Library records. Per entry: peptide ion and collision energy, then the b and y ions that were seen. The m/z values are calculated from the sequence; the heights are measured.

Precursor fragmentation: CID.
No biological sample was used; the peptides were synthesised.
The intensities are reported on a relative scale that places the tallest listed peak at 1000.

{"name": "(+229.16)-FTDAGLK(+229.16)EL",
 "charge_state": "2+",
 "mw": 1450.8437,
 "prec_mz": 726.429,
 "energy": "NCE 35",
 "peaks": [[377.24, 100, "b1"], [478.29, 60, "b2"], [487.79, 10, "y7 2+"], [593.31, 1000, "b3"], [596.36, 330, "b7 2+"], [618.40, 130, "y3"], [660.88, 570, "b8 2+"], [664.35, 100, "b4"], [721.37, 10, "b5"], [731.49, 10, "y4"], [788.51, 130, "y5"], [834.46, 70, "b6"], [859.55, 910, "y6"], [974.57, 90, "y7"], [1075.62, 200, "y8"]]}

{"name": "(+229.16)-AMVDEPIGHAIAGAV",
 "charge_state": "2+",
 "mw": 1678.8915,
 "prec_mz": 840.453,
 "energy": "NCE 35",
 "peaks": [[301.21, 20, "b1"], [317.18, 30, "y4"], [430.27, 50, "y5"], [432.25, 20, "b2"], [501.30, 10, "y6"], [531.32, 20, "b3"], [590.31, 470, "b9 2+"], [625.82, 1000, "b10 2+"], [638.36, 30, "y7"], [646.34, 320, "b4"], [682.37, 790, "b11 2+"], [695.38, 50, "y8"], [717.88, 730, "b12 2+"], [746.40, 570, "b13 2+"], [775.39, 200, "b5"], [781.91, 770, "b14 2+"], [808.47, 640, "y9"], [872.44, 20, "b6"], [905.52, 80, "y10"], [985.52, 210, "b7"], [1034.56, 70, "y11"], [1042.54, 170, "b8"], [1149.59, 20, "y12"], [1179.60, 110, "b9"], [1248.66, 10, "y13"], [1250.64, 50, "b10"]]}

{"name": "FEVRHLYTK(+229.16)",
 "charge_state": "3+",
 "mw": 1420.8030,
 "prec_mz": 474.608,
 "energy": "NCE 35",
 "peaks": [[239.17, 30, "y2 2+"], [266.65, 10, "b4 2+"], [277.12, 180, "b2"], [320.70, 70, "y3 2+"], [335.18, 100, "b5 2+"], [376.19, 600, "b3"], [377.24, 650, "y4 2+"], [391.72, 590, "b6 2+"], [445.77, 90, "y5 2+"], [477.32, 100, "y2"], [523.82, 200, "y6 2+"], [532.29, 90, "b4"], [573.35, 1000, "y7 2+"], [637.87, 300, "y8 2+"], [640.39, 630, "y3"], [669.35, 520, "b5"], [753.47, 30, "y4"], [782.43, 180, "b6"]]}

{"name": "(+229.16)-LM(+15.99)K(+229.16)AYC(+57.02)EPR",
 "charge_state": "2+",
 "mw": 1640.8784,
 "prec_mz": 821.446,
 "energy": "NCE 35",
 "peaks": [[272.17, 640, "y2"], [343.25, 70, "b1"], [401.21, 20, "y3"], [490.29, 20, "b2"], [561.24, 90, "y4"], [576.81, 20, "y7 2+"], [621.34, 10, "b6 2+"], [650.32, 260, "y8 2+"], [685.86, 120, "b7 2+"], [724.31, 140, "y5"], [734.39, 100, "b8 2+"], [795.35, 230, "y6"], [847.55, 60, "b3"], [918.58, 60, "b4"], [1081.65, 50, "b5"], [1152.60, 60, "y7"], [1241.68, 30, "b6"], [1299.64, 70, "y8"], [1370.72, 1000, "b7"], [1467.77, 30, "b8"]]}

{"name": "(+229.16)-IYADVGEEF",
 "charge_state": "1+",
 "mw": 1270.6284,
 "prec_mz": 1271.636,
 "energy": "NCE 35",
 "peaks": [[506.32, 130, "b2"], [577.35, 130, "b3"], [692.38, 1000, "b4"], [791.45, 400, "b5"], [848.47, 170, "b6"], [929.39, 20, "y8"], [977.51, 510, "b7"], [1106.56, 720, "b8"]]}

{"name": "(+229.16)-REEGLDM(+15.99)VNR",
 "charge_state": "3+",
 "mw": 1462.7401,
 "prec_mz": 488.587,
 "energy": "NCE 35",
 "peaks": [[175.12, 40, "y1"], [193.64, 20, "b1 2+"], [258.16, 30, "b2 2+"], [289.16, 20, "y2"], [322.68, 140, "b3 2+"], [351.19, 30, "b4 2+"], [388.23, 40, "y3"], [407.73, 30, "b5 2+"], [465.25, 1000, "b6 2+"], [535.27, 220, "y4"], [538.77, 80, "b7 2+"], [588.30, 60, "b8 2+"], [644.36, 10, "b3"], [645.32, 150, "b9 2+"], [650.29, 50, "y5"], [820.40, 40, "y7"]]}

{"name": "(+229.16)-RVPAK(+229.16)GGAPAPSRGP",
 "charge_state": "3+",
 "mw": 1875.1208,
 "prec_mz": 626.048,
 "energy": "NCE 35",
 "peaks": [[329.19, 17, "y3"], [341.19, 51, "y7 2+"], [386.27, 254, "b1"], [416.23, 34, "y4"], [485.34, 85, "b2"], [505.85, 186, "b5 2+"], [513.28, 203, "y5"], [534.36, 153, "b6 2+"], [562.87, 560, "b7 2+"], [582.39, 458, "b3"], [584.32, 577, "y6"], [598.39, 864, "b8 2+"], [612.36, 373, "y11 2+"], [646.91, 153, "b9 2+"], [647.88, 68, "y12 2+"], [653.43, 51, "b4"], [681.37, 644, "y7"], [682.43, 1000, "b10 2+"], [696.40, 932, "y13 2+"], [730.96, 34, "b11 2+"], [745.94, 898, "y14 2+"], [752.40, 102, "y8"], [774.47, 271, "b12 2+"], [809.43, 68, "y9"], [852.53, 797, "b13 2+"], [866.45, 220, "y10"], [881.04, 17, "b14 2+"], [1195.77, 34, "b8"]]}

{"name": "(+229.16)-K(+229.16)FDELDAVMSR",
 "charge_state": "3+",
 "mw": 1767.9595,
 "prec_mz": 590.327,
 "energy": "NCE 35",
 "peaks": [[175.12, 10, "y1"], [294.22, 40, "b1 2+"], [367.75, 30, "b2 2+"], [393.19, 30, "y3"], [425.27, 1000, "b3 2+"], [460.73, 10, "y8 2+"], [489.79, 270, "b4 2+"], [492.26, 40, "y4"], [546.33, 110, "b5 2+"], [563.30, 410, "y5"], [603.84, 770, "b6 2+"], [639.36, 360, "b7 2+"], [678.32, 70, "y6"], [688.89, 270, "b8 2+"], [734.50, 10, "b2"], [754.42, 130, "b9 2+"], [791.41, 100, "y7"], [797.93, 120, "b10 2+"], [849.52, 10, "b3"], [920.45, 320, "y8"], [1035.48, 30, "y9"], [1182.55, 40, "y10"]]}

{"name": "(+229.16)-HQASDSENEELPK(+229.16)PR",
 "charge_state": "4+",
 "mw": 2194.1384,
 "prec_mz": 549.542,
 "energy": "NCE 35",
 "peaks": [[175.12, 20, "y1"], [184.12, 30, "b1 2+"], [248.15, 410, "b2 2+"], [272.17, 30, "y2"], [283.67, 260, "b3 2+"], [327.18, 120, "b4 2+"], [363.74, 180, "y4 2+"], [366.56, 30, "y7 3+"], [367.23, 440, "b1"], [384.70, 280, "b5 2+"], [420.29, 300, "y5 2+"], [428.21, 60, "b6 2+"], [476.59, 30, "y10 3+"], [484.81, 160, "y6 2+"], [492.73, 110, "b7 2+"], [495.29, 120, "b2"], [566.32, 80, "b3"], [567.63, 20, "y13 3+"], [606.35, 710, "y8 2+"], [610.31, 30, "y14 3+"], [614.28, 100, "b9 2+"], [629.43, 10, "y3"], [642.00, 20, "b13 3+"], [653.36, 50, "b4"], [670.87, 300, "y9 2+"], [674.35, 10, "b14 3+"], [678.80, 130, "b10 2+"], [714.39, 670, "y10 2+"], [726.48, 50, "y4"], [735.34, 20, "b11 2+"], [768.38, 60, "b5"], [771.90, 570, "y11 2+"], [815.42, 1000, "y12 2+"], [839.57, 10, "y5"], [850.94, 180, "y13 2+"], [855.42, 20, "b6"], [984.46, 20, "b7"]]}

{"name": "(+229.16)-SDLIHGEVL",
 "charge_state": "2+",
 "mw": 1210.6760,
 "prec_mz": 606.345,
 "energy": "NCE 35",
 "peaks": [[398.23, 100, "b5 2+"], [426.74, 90, "b6 2+"], [432.23, 40, "b2"], [491.26, 940, "b7 2+"], [540.80, 1000, "b8 2+"], [545.31, 40, "b3"], [554.29, 80, "y5"], [658.40, 190, "b4"], [780.46, 10, "y7"], [795.46, 90, "b5"], [852.48, 10, "b6"], [981.52, 10, "b7"]]}

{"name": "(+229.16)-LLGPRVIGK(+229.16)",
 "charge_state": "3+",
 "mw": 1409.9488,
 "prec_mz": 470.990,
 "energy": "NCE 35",
 "peaks": [[188.64, 20, "y1 2+"], [273.69, 30, "y3 2+"], [343.25, 210, "b1"], [376.28, 120, "y1"], [383.76, 830, "b5 2+"], [433.30, 1000, "y2"], [449.81, 70, "y6 2+"], [456.34, 300, "b2"], [478.32, 120, "y7 2+"], [489.84, 40, "b7 2+"], [513.36, 300, "b3"], [518.35, 60, "b8 2+"], [534.86, 560, "y8 2+"], [546.38, 530, "y3"], [610.41, 30, "b4"], [645.45, 420, "y4"]]}

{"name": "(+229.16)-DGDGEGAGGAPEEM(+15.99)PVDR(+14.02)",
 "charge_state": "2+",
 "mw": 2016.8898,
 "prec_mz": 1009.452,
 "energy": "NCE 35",
 "peaks": [[345.20, 150, "b1"], [402.22, 30, "b2"], [500.28, 40, "y4"], [517.25, 440, "b3"], [574.27, 20, "b4"], [594.27, 20, "y11 2+"], [647.32, 50, "y5"], [703.31, 140, "b5"], [760.33, 50, "b6"], [776.36, 70, "y6"], [831.37, 90, "b7"], [837.36, 20, "y17 2+"], [888.39, 80, "b8"], [945.41, 1000, "b9"], [1016.45, 160, "b10"], [1073.49, 20, "y9"], [1130.51, 20, "y10"], [1187.54, 50, "y11"], [1242.54, 90, "b12"], [1258.57, 20, "y12"], [1315.59, 90, "y13"], [1371.59, 110, "b13"], [1444.64, 10, "y14"], [1501.66, 350, "y15"], [1518.62, 50, "b14"], [1673.71, 110, "y17"], [1829.77, 80, "b17"]]}

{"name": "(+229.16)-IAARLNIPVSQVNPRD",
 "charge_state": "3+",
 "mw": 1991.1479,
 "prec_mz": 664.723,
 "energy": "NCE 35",
 "peaks": [[321.22, 91, "b4 2+"], [343.25, 91, "b1"], [377.76, 15, "b5 2+"], [387.20, 121, "y3"], [414.29, 76, "b2"], [434.78, 212, "b6 2+"], [485.33, 106, "b3"], [491.32, 136, "b7 2+"], [501.24, 91, "y4"], [506.26, 76, "y9 2+"], [539.85, 106, "b8 2+"], [562.81, 15, "y10 2+"], [589.38, 227, "b9 2+"], [600.31, 152, "y5"], [632.90, 182, "b10 2+"], [641.43, 76, "b4"], [696.93, 591, "b11 2+"], [728.37, 61, "y6"], [746.46, 394, "b12 2+"], [754.51, 45, "b5"], [789.94, 76, "y14 2+"], [803.49, 1000, "b13 2+"], [815.40, 349, "y7"], [825.46, 440, "y15 2+"], [852.01, 349, "b14 2+"], [868.56, 45, "b6"], [914.47, 91, "y8"], [981.64, 152, "b7"], [1011.52, 682, "y9"], [1124.61, 45, "y10"], [1177.76, 15, "b9"], [1238.65, 15, "y11"], [1264.79, 15, "b10"], [1351.73, 30, "y12"]]}